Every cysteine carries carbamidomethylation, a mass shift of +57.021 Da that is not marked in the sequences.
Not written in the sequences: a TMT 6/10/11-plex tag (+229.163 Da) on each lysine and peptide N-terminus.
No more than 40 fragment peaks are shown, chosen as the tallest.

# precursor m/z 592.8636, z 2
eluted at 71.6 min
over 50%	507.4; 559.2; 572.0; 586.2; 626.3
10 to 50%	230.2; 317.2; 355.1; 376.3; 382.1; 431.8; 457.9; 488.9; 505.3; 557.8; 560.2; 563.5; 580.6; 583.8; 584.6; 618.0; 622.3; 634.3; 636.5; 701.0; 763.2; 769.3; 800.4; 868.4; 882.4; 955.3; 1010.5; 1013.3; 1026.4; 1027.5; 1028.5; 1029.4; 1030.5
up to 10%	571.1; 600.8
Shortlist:
- SLEPILQR (98%)
Calculated monoisotopic mass: 1183.7128 Da; Mass error: -0.1 ppm; Bonds covered: 5 of 7; Neutral mass: 1183.713 Da
Ion assignments:
  317.2 b1
  559.2 b3
  560.2 b3 isotope
  583.8 p-H2O++
  626.3 y5
  769.3 b5
  868.4 y7
  882.4 b6
  1010.5 b7

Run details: The sample was obtained from Mus musculus. The enzyme used for digestion was trypsin. The peptide ions were fragmented by CID. Fragment masses are of low resolution, good to about 0.5 m/z.